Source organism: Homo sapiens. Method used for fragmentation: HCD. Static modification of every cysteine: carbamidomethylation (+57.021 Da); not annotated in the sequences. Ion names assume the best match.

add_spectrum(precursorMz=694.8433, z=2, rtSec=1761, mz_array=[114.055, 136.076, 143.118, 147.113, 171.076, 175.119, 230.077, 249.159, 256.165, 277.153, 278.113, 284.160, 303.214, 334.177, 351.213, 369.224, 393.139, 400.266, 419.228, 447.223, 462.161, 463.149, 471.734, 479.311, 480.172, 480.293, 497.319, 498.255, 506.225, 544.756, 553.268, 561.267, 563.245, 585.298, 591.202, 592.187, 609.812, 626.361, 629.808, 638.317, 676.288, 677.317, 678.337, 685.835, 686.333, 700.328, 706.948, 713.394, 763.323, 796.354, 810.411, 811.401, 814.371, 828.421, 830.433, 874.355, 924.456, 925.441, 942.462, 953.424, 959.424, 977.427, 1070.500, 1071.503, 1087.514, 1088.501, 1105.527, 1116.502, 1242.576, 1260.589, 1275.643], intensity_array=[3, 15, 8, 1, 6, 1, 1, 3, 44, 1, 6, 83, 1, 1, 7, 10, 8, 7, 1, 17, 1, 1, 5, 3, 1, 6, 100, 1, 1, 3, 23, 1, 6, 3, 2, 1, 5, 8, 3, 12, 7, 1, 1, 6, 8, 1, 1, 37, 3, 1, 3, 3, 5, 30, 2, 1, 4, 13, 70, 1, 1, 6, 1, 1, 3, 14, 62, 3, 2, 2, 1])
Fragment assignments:
m/z 114.055: b1
m/z 136.076: imm. Y
m/z 147.113: y1
m/z 171.076: b2
m/z 230.077: internal-ND
m/z 249.159: internal-LY-CO
m/z 256.165: a3
m/z 277.153: internal-LY
m/z 278.113: internal-YN
m/z 284.160: b3
m/z 303.214: y2
m/z 334.177: internal-GLY
m/z 351.213: internal-PPR
m/z 393.139: internal-YND
m/z 400.266: y3
m/z 419.228: a4
m/z 447.223: b4
m/z 471.734: y8 2+
m/z 479.311: y4-H2O
m/z 480.172: internal-YNDS
m/z 480.293: y4-NH3
m/z 497.319: y4
m/z 506.225: internal-LYND
m/z 544.756: y9-NH3 2+
m/z 553.268: y9 2+
m/z 561.267: b5
m/z 609.812: y10 2+
m/z 626.361: y5
m/z 629.808: y11-NH3 2+
m/z 638.317: y11 2+
m/z 676.288: b6
m/z 685.835: prec-H2O 2+
m/z 686.333: prec-NH3 2+
m/z 713.394: y6
m/z 763.323: b7
m/z 810.411: y7-H2O
m/z 811.401: y7-NH3
m/z 828.421: y7
m/z 874.355: b8-H2O
m/z 924.456: y8-H2O
m/z 925.441: y8-NH3
m/z 942.462: y8
m/z 1087.514: y9-H2O
m/z 1088.501: y9-NH3
m/z 1105.527: y9
m/z 1242.576: b11
m/z 1275.643: y11
Ranking:
1. [+42.0106]-AGLYNDSEPPRK	very high, 99%
Modified residues: acetylation on the N-terminus; Monoisotopic mass: 1387.6732 Da; Explained intensity: 91%; Bonds covered: 11 of 11; From protein: SAGA-associated factor 29 (SGF29, Q96ES7)